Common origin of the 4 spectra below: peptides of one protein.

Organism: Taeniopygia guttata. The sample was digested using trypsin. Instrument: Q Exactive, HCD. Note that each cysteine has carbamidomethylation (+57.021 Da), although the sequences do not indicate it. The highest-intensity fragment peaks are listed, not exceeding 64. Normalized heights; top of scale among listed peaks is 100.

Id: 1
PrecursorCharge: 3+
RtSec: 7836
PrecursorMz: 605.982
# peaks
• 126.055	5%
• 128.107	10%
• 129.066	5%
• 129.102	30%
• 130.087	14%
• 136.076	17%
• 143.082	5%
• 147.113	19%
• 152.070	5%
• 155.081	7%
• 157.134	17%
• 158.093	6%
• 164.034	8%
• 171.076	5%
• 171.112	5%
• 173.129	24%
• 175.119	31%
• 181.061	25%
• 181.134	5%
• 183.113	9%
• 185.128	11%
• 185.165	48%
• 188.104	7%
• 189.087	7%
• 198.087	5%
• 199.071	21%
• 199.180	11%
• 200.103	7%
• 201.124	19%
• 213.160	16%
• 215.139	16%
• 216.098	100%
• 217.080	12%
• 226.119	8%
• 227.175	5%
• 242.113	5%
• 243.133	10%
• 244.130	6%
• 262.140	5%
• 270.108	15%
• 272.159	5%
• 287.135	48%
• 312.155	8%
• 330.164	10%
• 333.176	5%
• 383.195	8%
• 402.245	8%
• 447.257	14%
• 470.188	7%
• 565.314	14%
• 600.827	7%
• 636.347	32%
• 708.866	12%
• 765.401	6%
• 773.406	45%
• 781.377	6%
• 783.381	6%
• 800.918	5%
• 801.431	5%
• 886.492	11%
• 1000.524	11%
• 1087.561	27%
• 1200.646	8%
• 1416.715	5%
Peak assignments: 216.098 [b(2)+] | 287.135 [b(3)+] | 773.406 [y(6)+] | 636.347 [y(5)+] | 175.119 [y(1)+] | 1087.561 [y(9)+] | 173.129 [LS-CO internal] | 199.071 [b(2)-NH3+] | 201.124 [LS internal] | 136.076 [imm Y] | 157.134 [AL-CO internal] | 215.139 [EL-CO internal] | 270.108 [b(3)-NH3+] | 565.314 [y(4)+] | 217.080 [SE internal] | 708.866 [y(12)++] | 1000.524 [y(8)+] | 185.128 [AL internal] | 886.492 [y(7)+] | 330.164 [LSE internal] | 243.133 [EL internal] | 183.113 [LS-H2O internal] | 1200.646 [y(10)+] | 312.155 [LSE-H2O internal] | 383.195 [b(4)-NH3+] | 402.245 [y(3)+] | 200.103 [QA internal] | 600.827 [y(10)++] | 189.087 [SE-CO internal] | 188.104 [a(2)+] | 765.401 [y(13)++] | 158.093 [y(1)-NH3+] | 272.159 [ALS internal] | 198.087 [b(2)-H2O+] | 1416.715 [y(12)+] | 800.918 [y(14)++]
Putative IDs:
1) SQALSELSNLHAYNLR | 99%

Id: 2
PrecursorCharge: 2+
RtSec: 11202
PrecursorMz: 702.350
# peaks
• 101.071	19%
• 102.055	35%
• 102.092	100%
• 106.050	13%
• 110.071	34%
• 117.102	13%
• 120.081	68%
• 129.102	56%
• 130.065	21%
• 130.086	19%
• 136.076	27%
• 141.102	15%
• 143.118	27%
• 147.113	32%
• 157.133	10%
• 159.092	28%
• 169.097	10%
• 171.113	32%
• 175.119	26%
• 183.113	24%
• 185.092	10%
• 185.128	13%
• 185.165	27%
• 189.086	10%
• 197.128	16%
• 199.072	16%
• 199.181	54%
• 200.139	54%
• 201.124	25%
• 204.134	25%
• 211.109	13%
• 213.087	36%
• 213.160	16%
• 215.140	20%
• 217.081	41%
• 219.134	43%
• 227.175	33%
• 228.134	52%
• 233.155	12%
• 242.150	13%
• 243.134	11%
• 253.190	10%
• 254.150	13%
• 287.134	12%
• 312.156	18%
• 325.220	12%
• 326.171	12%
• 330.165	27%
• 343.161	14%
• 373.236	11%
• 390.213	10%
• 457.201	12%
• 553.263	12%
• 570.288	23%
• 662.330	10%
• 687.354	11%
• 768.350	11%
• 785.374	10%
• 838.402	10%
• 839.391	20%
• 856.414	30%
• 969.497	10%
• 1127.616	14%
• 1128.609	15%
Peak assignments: 200.139 [a(2)+] | 228.134 [b(2)+] | 219.134 [y(2)+] | 102.055 [imm E] | 856.414 [b(8)+] | 330.165 [y(3)-H2O+] | 201.124 [y(2)-H2O+] | 570.288 [b(5)+] | 839.391 [b(8)-NH3+] | 101.071 [imm Q] | 343.161 [b(3)+] | 211.109 [b(2)-NH3+] | 106.050 [y(1)+] | 457.201 [b(4)+] | 553.263 [b(5)-NH3+] | 287.134 [SQA internal] | 768.350 [b(7)-NH3+] | 838.402 [b(8)-H2O+] | 785.374 [b(7)+] | 969.497 [b(9)+]
Putative IDs:
1) NLDNLSQALSELS | 99%

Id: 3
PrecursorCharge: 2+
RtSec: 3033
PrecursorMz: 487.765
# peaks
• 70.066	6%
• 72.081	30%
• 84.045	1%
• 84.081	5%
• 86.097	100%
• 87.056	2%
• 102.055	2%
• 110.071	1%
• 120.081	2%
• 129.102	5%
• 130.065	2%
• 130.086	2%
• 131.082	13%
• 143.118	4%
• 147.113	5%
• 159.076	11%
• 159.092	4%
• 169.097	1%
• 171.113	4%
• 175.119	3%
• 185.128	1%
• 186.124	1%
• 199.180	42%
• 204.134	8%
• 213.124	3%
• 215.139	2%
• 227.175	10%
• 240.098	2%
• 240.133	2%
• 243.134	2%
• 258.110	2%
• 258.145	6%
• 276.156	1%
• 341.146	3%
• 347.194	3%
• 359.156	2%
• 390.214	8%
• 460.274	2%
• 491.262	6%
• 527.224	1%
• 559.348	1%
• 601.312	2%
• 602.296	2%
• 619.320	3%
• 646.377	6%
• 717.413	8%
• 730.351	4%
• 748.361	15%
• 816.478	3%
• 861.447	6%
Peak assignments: 86.097 [imm L/I] | 199.180 [a(2)+] | 748.361 [y(6)+] | 227.175 [b(2)+] | 390.214 [y(3)+] | 204.134 [y(2)+] | 491.262 [y(4)+] | 861.447 [y(7)+] | 147.113 [y(1)+] | 129.102 [y(1)-H2O+] | 84.081 [imm K-NH3] | 730.351 [y(6)-H2O+] | 159.092 [imm W] | 341.146 [Q(deam)QT-H2O internal] | 619.320 [y(5)+] | 602.296 [y(5)-NH3+] | 130.086 [y(1)-NH3+] | 359.156 [Q(deam)QT internal] | 215.139 [LQ(deam)-CO internal] | 258.110 [Q(deam)Q internal] | 243.134 [LQ(deam) internal] | 601.312 [y(5)-H2O+] | 84.045 [imm Q-NH3] | 186.124 [y(2)-H2O+]
Putative IDs:
1) LLQ(deam)QTWGK | 99%

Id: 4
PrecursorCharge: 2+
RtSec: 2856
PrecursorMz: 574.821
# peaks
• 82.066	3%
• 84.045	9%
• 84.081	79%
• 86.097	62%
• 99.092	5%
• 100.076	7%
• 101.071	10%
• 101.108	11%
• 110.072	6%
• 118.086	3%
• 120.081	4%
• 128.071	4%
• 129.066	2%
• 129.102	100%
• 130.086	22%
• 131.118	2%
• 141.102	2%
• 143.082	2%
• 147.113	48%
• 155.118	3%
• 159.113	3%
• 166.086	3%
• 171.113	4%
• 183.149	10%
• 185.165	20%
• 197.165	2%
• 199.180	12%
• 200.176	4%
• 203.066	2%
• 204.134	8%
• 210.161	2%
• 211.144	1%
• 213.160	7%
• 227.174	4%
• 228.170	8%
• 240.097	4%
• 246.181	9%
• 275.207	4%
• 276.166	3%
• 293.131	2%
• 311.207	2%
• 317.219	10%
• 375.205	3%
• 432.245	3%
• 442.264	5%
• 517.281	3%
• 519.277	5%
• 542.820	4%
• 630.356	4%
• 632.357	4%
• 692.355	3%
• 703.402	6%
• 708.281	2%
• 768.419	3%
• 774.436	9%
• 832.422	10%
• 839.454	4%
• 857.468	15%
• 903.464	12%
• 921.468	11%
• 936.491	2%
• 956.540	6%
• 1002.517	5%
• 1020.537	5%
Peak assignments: 129.102 [y(1)-H2O+] | 84.081 [imm K-NH3] | 86.097 [imm L/I] | 147.113 [y(1)+] | 130.086 [y(1)-NH3+] | 857.468 [y(9)-CH4SO+] | 903.464 [b(9)+] | 101.108 [a(1)+] | 921.468 [y(9)+] | 317.219 [y(3)+] | 832.422 [b(8)+] | 246.181 [y(2)+] | 774.436 [y(8)+] | 228.170 [b(2)+] | 956.540 [y(10)-CH4SO+] | 703.402 [y(7)+] | 1002.517 [b(10)+] | 519.277 [y(5)+] | 1020.537 [y(10)+] | 542.820 [precursor-CH4SO++] | 632.357 [y(6)+] | 630.356 [b(6)+] | 200.176 [a(2)+] | 171.113 [AV internal] | 517.281 [b(5)+] | 375.205 [b(3)+] | 768.419 [b(8)-CH4SO+] | 432.245 [y(4)+] | 210.161 [b(2)-H2O+] | 311.207 [b(3)-CH4SO+] | 203.066 [SN(deam) internal] | 143.082 [AA internal] | 211.144 [b(2)-NH3+]
Putative IDs:
1) KVM(ox)AALSN(deam)AVK | 99%

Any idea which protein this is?
Hemoglobin alpha, subunit D (HBAD, A0A674HCY7).

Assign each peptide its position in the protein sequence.
LLQQTWGK (9-16), KVMAALSNAVK (61-71), NLDNLSQALSELS (72-84), SQALSELSNLHAYNLR (77-92).

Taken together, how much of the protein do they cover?
The coverage comes to 40 of 174 residues, or 23%.